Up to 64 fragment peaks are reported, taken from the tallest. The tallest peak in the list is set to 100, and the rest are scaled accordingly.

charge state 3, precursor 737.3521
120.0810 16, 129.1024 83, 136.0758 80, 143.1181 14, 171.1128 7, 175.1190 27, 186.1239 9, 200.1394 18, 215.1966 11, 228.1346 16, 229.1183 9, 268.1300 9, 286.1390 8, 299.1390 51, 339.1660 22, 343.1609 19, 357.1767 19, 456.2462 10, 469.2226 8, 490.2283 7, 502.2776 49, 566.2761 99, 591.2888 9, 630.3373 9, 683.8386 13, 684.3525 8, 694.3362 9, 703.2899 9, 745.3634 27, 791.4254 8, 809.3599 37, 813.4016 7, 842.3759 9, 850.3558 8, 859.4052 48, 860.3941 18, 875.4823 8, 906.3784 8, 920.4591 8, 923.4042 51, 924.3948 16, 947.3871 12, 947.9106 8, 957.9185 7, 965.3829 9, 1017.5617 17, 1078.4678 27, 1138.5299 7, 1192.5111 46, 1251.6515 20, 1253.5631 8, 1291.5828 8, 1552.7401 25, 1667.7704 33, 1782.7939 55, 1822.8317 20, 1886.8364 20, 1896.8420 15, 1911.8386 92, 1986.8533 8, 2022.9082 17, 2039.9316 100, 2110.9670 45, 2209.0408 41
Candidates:
#1 VAKEDDADDIERELYIC[+57.0215]R (prob. 99%)
Modifications: carbamidomethylation on C17
Molecular formula: C92H148N26O35S
Calculated mass: 2209.0321 Da
Precursor error: +1.1 ppm
Share of listed intensity explained: 35%
Bond coverage: 9 of 17
From protein: glutamate synthase (ferredoxin) (LOC100827937, I1GRK9)
Protein positions: 224-241
Protein's organism: Brachypodium distachyon
Explained peaks: [(136.0758, "Y immonium"), (143.1181, "a(2)"), (171.1128, "b(2)"), (175.1190, "y(1)"), (683.8386, "y(10)++"), (947.9106, "y(15)-NH3++"), (1251.6515, "y(9)"), (1552.7401, "y(12)"), (1667.7704, "y(13)"), (1782.7939, "y(14)"), (1911.8386, "y(15)"), (2022.9082, "y(16)-NH3"), (2039.9316, "y(16)"), (2110.9670, "y(17)")]

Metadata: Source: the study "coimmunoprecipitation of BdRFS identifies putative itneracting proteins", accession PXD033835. The sample originates from Brachypodium distachyon. Recorded for this sample: material: leaf; health: healthy; extract: co-immunoprecipitation eluate, in-gel trypsin digest. Digest: trypsin. Acquired on Q Exactive HF. Multiply charged fragments may be listed at their singly charged m/z, since the data were charge-deconvoluted.